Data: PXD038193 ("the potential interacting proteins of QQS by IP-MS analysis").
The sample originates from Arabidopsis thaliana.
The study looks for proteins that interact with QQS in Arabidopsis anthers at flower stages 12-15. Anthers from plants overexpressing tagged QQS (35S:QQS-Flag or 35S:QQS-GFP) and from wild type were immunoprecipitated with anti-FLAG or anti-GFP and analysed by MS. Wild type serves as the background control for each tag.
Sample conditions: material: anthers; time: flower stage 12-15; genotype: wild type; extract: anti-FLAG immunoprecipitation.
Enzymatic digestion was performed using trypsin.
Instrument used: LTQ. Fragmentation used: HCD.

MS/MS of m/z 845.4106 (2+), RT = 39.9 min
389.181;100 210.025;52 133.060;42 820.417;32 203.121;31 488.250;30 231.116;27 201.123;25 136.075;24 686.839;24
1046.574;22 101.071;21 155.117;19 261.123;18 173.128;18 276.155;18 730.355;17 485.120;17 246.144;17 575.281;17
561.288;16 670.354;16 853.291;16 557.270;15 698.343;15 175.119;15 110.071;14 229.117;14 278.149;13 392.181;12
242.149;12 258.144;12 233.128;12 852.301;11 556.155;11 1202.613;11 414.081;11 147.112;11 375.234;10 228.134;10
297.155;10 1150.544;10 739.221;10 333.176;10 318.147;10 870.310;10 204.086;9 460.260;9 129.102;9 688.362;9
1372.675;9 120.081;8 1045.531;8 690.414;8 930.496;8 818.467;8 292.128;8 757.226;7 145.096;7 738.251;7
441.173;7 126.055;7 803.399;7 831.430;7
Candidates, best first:
#1 VMSPTESFIHGLDEK, 0.99
Calculated monoisotopic mass: 1688.8080 Da
Mass error: -0.8 ppm
Share of listed intensity explained: 22%
Bond coverage: 7 of 14
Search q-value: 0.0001
Organism: Arabidopsis thaliana
Order not shown by the fragments: V1-M2, P4-E6, S7-I9, G11-D13
Fragment matches: 110.071 -> Imm-H, 120.081 -> Imm-F, 129.102 -> y(1)-H2O, 147.112 -> y(1), 203.121 -> a(2), 231.116 -> b(2), 258.144 -> y(2)-H2O, 276.155 -> y(2), 318.147 -> b(3), 561.288 -> y(5), 686.839 -> y(12)^2+, 698.343 -> y(6), 730.355 -> y(13)^2+, 1045.531 -> y(9), 1372.675 -> y(12)